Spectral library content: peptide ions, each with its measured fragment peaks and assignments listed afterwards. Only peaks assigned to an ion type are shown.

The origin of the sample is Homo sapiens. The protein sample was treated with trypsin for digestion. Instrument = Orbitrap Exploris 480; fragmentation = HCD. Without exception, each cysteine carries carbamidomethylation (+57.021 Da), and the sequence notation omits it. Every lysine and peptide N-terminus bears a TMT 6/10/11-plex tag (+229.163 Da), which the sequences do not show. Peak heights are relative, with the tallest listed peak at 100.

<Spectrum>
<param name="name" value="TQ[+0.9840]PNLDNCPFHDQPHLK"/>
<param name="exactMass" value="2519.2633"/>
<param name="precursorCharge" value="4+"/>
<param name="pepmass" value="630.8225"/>
<x>110.071 133.043 212.102 230.170 235.118 253.093 313.712 331.216 362.240 376.275 381.150 400.162 417.757 432.264 460.260 483.780 489.359 497.212 552.312 557.311 625.267 625.845 643.361 671.355 674.371 723.470 756.442 784.435 834.504 851.540 899.470 966.558 1013.513 1103.611</x>
<i>49 25 10 28 8 16 12 12 9 51 9 7 10 11 97 7 55 16 31 11 12 14 15 100 31 75 8 12 19 8 29 18 14 10</i>
<label>"immonium H" "immonium C(cam)" "int(PN)" "tag ion" "int(PH)" "int(HD)" "y3 2+" "b1" "y4 2+" "y1" "int(HDQ)" "int(FHD)" "y5-NH3 2+" "a2" "b2" "y6 2+" "y2" "int(PFHD)" "y7 2+" "b3" "int(PFHDQ)" "y8 2+" "a4" "b4" "y9 2+" "y4" "a5" "b5" "y5-NH3" "y5" "b6" "y6" "b7" "y7"</label>
</Spectrum>
Posterior probability: 0.95

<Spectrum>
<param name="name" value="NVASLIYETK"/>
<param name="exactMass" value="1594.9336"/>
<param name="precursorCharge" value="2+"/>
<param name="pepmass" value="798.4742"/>
<x>136.076 230.170 316.218 344.213 376.276 415.286 443.279 477.323 514.317 601.347 606.367 696.418 714.436 769.427 827.514 882.513 990.587 1119.633 1153.674</x>
<i>17 100 8 35 42 15 25 21 26 34 17 14 39 25 24 13 12 13 13</i>
<label>"immonium Y" "tag ion" "a1" "b1" "y1" "a2" "b2" "y2" "b3" "b4" "y3" "b5-H2O" "b5" "y4" "b6" "y5" "b7" "b8" "y8"</label>
</Spectrum>
Posterior probability: 0.99

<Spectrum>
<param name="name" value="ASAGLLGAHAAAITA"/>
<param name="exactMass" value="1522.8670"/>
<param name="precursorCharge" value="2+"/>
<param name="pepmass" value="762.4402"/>
<x>110.071 181.109 209.104 230.170 280.142 504.295 516.294 539.813 575.331 610.851 629.382 654.356 799.486 842.529 870.525</x>
<i>100 5 8 42 5 75 6 61 57 21 23 4 33 8 72</i>
<label>"immonium H" "int(AH-CO)" "int(AH)" "tag ion" "int(AHA)" "b9 2+" "b4" "b10 2+" "b11 2+" "b12 2+" "b5" "y7" "b7" "a8" "b8"</label>
</Spectrum>
Posterior probability: 0.99